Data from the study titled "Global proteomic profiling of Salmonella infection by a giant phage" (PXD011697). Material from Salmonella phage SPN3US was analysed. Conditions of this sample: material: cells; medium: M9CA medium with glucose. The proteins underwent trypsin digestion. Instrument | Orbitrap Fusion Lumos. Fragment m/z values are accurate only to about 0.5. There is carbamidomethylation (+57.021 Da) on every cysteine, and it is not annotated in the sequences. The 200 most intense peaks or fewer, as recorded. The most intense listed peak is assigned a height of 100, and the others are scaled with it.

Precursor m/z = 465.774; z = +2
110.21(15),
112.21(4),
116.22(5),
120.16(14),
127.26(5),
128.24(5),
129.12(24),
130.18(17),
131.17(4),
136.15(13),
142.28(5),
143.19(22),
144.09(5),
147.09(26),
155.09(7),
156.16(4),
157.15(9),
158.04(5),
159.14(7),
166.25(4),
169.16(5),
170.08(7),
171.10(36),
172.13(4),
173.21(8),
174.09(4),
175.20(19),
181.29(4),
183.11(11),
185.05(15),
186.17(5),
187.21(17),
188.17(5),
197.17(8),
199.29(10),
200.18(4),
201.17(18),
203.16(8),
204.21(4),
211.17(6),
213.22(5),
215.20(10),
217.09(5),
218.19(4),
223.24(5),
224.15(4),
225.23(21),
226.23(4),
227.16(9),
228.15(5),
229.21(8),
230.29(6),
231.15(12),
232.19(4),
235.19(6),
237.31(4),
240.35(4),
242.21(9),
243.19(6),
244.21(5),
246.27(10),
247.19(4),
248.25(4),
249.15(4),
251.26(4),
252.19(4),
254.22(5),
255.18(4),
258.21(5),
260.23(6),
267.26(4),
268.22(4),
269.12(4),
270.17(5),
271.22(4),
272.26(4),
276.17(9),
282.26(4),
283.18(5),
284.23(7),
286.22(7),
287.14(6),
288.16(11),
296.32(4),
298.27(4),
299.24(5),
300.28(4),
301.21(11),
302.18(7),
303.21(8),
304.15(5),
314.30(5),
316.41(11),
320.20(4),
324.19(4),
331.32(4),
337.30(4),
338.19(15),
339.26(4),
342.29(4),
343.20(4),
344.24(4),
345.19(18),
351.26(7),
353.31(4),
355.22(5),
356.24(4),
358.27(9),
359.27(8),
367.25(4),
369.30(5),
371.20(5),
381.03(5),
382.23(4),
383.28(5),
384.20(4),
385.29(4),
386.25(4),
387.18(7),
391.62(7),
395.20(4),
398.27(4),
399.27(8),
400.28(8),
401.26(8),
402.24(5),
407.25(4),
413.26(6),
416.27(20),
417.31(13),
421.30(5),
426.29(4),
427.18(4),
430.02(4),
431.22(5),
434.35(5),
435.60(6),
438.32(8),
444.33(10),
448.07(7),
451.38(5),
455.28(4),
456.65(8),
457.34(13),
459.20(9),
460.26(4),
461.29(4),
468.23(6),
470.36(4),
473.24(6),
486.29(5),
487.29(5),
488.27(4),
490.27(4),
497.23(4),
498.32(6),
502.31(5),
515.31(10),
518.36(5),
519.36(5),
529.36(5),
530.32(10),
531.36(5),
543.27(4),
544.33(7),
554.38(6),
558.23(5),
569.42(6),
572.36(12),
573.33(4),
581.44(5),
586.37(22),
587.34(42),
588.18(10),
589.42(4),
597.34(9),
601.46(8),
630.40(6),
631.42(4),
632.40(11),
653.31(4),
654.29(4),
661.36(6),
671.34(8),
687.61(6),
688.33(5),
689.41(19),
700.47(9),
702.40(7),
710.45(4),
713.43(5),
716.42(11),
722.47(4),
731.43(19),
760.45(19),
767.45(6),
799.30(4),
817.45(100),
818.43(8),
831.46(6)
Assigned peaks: y1 +K at 147.09, y2 +V at 246.27, y3 +V at 345.19, y5 +PW[+3.9949] at 632.40, y6 +G at 689.41, y7 +A at 760.45, y8 +G at 817.45, b2 +IG at 171.10, b3 +A at 242.21, b6 +GPW[+3.9949] at 586.37, y1-H2O at 129.12, a2 at 143.19, y8 iso1 at 818.43
Leading candidate: IGAGPW[+3.9949]VVK (very likely)
Modified residues: oxidation to kynurenine on W6
Calculated mass: 929.5335 Da
Measured neutral mass: 929.533 Da